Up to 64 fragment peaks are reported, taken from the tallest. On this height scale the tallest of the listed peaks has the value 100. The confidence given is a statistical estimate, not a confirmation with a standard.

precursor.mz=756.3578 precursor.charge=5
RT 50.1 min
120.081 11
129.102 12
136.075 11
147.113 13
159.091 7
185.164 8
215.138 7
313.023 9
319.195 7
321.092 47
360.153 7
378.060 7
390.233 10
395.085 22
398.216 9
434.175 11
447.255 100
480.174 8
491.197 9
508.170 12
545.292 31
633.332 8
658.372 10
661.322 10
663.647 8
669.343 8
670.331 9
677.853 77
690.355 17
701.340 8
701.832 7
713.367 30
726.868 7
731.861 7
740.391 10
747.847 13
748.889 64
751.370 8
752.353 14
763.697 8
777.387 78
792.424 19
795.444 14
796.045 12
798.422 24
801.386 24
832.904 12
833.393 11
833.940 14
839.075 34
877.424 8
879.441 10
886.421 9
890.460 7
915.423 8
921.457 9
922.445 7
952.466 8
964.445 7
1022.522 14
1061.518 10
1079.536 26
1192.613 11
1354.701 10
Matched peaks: imm. F at 120.081; y1-H2O at 129.102; imm. Y at 136.075; y1 at 147.113; y3 at 319.195; internal PFD at 360.153; y7++ at 398.216; y5 at 545.292; y6 at 658.372; y12-NH3++ at 669.343; y12++ at 677.853; y13++ at 713.367; y14++ at 748.889; y7 at 795.444; y15++ at 798.422; y16++ at 833.940; y12 at 1354.701
Leading candidate: (carb)-DGEDNTVGC(cam)RLGKYKGGTC(cam)AVAAPFDTVHIPEATK (strong, 90%)
Molecular formula: C160H253N47O55S2; Monoisotopic mass: 3776.7887 Da; Error: -9.5 ppm; Bonds covered: 10 of 34; Protein match: tRNA (uracil-5-)-methyltransferase homolog A (TRMT2A, Q8IZ69); Location: 252-286; Protein's organism: Homo sapiens

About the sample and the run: The specimen is from Homo sapiens. Fragmentation | HCD.